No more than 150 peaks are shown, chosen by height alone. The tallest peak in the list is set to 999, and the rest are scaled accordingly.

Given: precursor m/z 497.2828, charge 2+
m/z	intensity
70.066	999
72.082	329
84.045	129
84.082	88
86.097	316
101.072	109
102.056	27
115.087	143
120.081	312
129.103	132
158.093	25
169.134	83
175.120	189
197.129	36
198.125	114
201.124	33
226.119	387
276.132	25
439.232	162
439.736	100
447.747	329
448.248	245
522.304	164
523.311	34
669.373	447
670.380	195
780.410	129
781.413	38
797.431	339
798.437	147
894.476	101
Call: VPQFSFIR
Probability correct: 99%
Elemental formula: C48H72N12O11
Theoretical neutral mass: 992.5444 Da
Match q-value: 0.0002
From protein: Multifunctional protein pyr1-3 (pyr1-3, P20054)
Annotation:
70.066 immonium P
72.082 immonium V
84.045 immonium Q-NH3
86.097 immonium L/I
101.072 immonium Q
120.081 immonium F
158.093 y1-NH3
169.134 a2
175.120 y1
197.129 b2
198.125 int PQ-CO
226.119 int PQ
439.232 y7-NH3++
439.736 y7-NH3++ 13C
447.747 y7++
448.248 y7++ 13C
522.304 y4
523.311 y4 13C
669.373 y5
670.380 y5 13C
780.410 y6-NH3
781.413 y6-NH3 13C
797.431 y6
798.437 y6 13C

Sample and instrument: Species sampled: Dictyostelium discoideum. The proteins underwent trypsin digestion. Instrument = Q Exactive; fragmentation = HCD.